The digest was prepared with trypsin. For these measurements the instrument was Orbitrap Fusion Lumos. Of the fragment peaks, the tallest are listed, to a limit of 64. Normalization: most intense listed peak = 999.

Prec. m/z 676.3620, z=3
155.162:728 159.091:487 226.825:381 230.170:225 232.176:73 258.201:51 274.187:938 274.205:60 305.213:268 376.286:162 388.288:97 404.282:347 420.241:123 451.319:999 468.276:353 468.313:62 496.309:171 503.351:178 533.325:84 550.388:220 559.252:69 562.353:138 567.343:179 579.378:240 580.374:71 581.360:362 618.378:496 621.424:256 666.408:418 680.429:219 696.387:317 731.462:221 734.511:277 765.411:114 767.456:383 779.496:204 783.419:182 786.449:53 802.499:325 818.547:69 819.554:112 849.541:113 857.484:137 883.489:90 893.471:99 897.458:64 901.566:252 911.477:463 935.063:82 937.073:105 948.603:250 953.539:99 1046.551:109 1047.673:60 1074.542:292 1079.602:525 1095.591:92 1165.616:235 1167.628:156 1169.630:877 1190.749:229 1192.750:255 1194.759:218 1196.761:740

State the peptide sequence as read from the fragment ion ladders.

Precursor neutral mass is 2026.064 Da (m/z 676.3620, charge state 3+).

y ladder (C-terminus first), start = water + proton (19.018):
y1 451.319: +432.301 = K(+304.21)
y2 579.378: +128.059 = Q
y3 666.408: +87.030 = S
y4 767.456: +101.048 = T
y5 953.539: +186.083 = W
From the end of the y ladder to the whole peptide (MH+): 1073.53 = a gap (residues unknown)

b series, read from the N-terminus, starting from a proton (1.007):
b1 468.276: +467.269 = Y with the terminal +304.21
b2 581.360: +113.084 = L/I
b3 696.387: +115.027 = possibly D
b4 783.419: +87.032 = S
b5 911.477: +128.058 = Q
b6 1074.542: +163.065 = Y

These singly charged ions give only part of the sequence: [TMTpro]-YL{115.027}SQYWTSQK[TMTpro]. Any L could be I.

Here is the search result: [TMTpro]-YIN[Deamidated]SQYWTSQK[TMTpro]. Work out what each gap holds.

N[Deamidated] weighs 115.027, for the gap of 115.027.
Whole peptide: calculated 2026.066 Da, measured 2026.064.

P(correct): 99%
Assignments: 451.319 [y1], 579.378 [y2], 666.408 [y3], 767.456 [y4], 953.539 [y5], 468.276 [b1], 581.360 [b2], 696.387 [b3], 783.419 [b4], 911.477 [b5], 1074.542 [b6], 562.353 [y2-NH3], 765.411 [b4-H2O], 893.471 [b5-H2O], 1046.551 [a6], 159.091 [immonium W], 305.213 [cleaved tag]